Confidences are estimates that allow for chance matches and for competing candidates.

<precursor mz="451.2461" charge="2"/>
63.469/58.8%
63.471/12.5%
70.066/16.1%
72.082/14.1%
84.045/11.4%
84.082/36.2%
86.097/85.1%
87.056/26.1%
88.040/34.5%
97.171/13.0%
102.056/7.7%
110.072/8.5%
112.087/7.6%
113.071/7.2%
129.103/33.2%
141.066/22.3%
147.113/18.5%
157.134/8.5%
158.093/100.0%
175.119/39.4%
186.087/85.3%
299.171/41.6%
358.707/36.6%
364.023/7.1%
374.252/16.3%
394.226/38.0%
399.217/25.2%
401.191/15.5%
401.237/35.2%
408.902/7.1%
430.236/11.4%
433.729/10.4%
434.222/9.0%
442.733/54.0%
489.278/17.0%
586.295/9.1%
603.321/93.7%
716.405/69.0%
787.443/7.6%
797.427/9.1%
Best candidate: NALNDAKR (firm, 99%)
Matched intensity: 69%
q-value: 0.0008
Source protein: Fiery mountain, isoform D (fmt, M9PEH8)
Location: 462-469
Taxon: Drosophila melanogaster
Observed mass: 900.478 Da
Stretches of unproven order: A6-K7
Fragment ions:
175.119 → y1
374.252 → y3
489.278 → y4
603.321 → y5
716.405 → y6
358.707 → y6++
787.443 → y7
394.226 → y7++
186.087 → b2
299.171 → b3
586.295 → y5-NH3
87.056 → a1
158.093 → a2
442.733 → precursor-NH3++
84.082 → imm K-NH3
86.097 → imm L/I
88.040 → imm D
112.087 → imm R-NH3

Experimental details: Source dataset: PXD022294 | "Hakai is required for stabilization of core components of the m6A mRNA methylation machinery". Species sampled: Drosophila melanogaster. The sample: strain: S2R+; material: cells; genotype: control knockdown (lacZ dsRNA). The protein sample was treated with trypsin for digestion. MS2 spectra: HCD, acquired on Q Exactive Plus.